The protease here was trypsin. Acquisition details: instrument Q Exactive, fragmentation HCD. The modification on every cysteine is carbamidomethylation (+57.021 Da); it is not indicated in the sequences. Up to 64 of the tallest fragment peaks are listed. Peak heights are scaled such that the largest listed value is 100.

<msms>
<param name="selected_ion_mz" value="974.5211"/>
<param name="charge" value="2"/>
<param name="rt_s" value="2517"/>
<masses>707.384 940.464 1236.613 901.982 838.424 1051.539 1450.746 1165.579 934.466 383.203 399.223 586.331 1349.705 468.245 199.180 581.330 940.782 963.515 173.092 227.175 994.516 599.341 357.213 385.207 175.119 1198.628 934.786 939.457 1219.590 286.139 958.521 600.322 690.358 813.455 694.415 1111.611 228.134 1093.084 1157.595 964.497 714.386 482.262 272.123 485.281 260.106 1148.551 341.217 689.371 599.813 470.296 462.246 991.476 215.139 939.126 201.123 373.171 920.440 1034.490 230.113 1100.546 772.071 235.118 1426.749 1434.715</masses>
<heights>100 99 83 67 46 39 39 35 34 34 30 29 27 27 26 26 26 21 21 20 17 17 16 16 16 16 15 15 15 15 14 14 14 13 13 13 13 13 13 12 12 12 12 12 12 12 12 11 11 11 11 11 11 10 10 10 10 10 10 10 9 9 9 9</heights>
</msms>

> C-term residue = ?
It is leucine or isoleucine (L/I).

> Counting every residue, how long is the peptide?
Peptide length = 19 residues.

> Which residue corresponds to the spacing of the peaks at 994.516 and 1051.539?
Spacing 57.023 -> glycine (G), residue mass 57.021.

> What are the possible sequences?
* LLGDVTIANGGVMPNIHNL (prob. 99%)

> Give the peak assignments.
a2 at 199.180, int. VT at 201.123, int. TI at 215.139, b2 at 227.175, y2-H2O at 228.134, int. GDV at 272.123, int. LGD at 286.139, int. GDVT at 373.171, y3 at 383.203, int. LGDV at 385.207, b4 at 399.223, int. PNIH at 462.246, b6-H2O at 581.330, b6 at 599.341, y6-NH3 at 690.358, b7-H2O at 694.415, y6 at 707.384, y7 at 838.424, y9 at 994.516, y10 at 1051.539, y11-NH3 at 1148.551, y11 at 1165.579, y12-NH3 at 1219.590, y12 at 1236.613, y13 at 1349.705, y14 at 1450.746

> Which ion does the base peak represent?
At m/z 707.384 the ion is y6, which denotes the last 6 residues (PNIHNL), charge 1+.

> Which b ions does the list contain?
b2, b4 and b6.

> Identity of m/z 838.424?
The ion observed at m/z 838.424 is y7. It represents the last 7 residues (MPNIHNL), charge 1+.

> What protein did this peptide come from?
Histone H2A (LOC104249036, A0A1U7YHX2, Nicotiana sylvestris), residues 98 to 116; the same sequence is also encoded elsewhere (other genes: 2).